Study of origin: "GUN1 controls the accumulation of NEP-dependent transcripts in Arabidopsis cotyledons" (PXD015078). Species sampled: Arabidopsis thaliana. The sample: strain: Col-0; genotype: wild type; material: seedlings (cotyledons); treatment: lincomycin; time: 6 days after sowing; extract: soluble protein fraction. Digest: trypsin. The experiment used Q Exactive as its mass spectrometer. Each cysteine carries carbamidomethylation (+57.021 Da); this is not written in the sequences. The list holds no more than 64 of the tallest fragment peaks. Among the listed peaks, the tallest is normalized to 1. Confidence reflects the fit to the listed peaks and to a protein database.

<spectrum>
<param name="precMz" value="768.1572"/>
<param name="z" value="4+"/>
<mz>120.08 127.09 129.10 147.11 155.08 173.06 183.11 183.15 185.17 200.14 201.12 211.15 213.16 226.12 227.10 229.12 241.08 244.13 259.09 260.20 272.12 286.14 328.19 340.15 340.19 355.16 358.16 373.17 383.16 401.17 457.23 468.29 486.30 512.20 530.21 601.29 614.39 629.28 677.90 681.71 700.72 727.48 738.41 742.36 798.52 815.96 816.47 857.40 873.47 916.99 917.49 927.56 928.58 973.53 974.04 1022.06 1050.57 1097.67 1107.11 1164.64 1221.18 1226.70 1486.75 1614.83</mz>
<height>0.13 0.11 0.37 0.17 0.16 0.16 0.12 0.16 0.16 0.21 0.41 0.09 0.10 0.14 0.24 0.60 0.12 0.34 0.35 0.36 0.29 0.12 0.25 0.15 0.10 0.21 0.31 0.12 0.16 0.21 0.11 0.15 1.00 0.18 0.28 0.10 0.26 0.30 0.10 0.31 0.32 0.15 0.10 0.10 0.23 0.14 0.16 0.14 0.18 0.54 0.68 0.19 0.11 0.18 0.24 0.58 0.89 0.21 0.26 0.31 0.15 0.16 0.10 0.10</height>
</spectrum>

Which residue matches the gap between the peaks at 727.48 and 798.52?
A residue mass of 71.04, that of alanine (A), matches the observed gap of 71.04.

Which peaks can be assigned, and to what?
147.11 y1, 260.20 y2, 486.30 y4, 614.39 y5, 727.48 y6, 798.52 y7, 927.56 y8, 1097.67 y10, 1226.70 y11, 677.90 y12++, 815.96 y14++, 873.47 y15++, 916.99 y16++, 973.53 y17++, 1022.06 y18++, 681.71 y18+++, 1050.57 y19++, 700.72 y19+++, 1107.11 y20++, 738.41 y20+++, 1164.64 y21++, 1221.18 y22++, 173.06 b2, 272.12 b3, 401.17 b4, 530.21 b5, 629.28 b6, 742.36 b7, 857.40 b8, 129.10 y1-H2O, 468.29 y4-H2O, 383.16 b4-H2O, 512.20 b5-H2O, 244.13 a3, 373.17 a4, 601.29 a6, 127.09 internal GP-CO, 155.08 internal GP, 183.11 internal LS-H2O, 183.15 internal PL-CO, 185.17 internal VL-CO, 201.12 internal LS, 211.15 internal PL, 213.16 internal VL, 227.10 internal PE, 229.12 internal VE, 241.08 internal EE-H2O, 259.09 internal EE, 286.14 internal GVE, 328.19 internal VLD, 340.15 internal VEE-H2O, 340.19 internal PEL, 358.16 internal VEE, 457.23 internal VEEV, 120.08 immonium F, 816.47 y14++ M+1, 917.49 y16++ M+1, 974.04 y17++ M+1

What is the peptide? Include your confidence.
1. N(deam)GVEEVLDLGPLSDFEKEGLEALKPELK (0.98)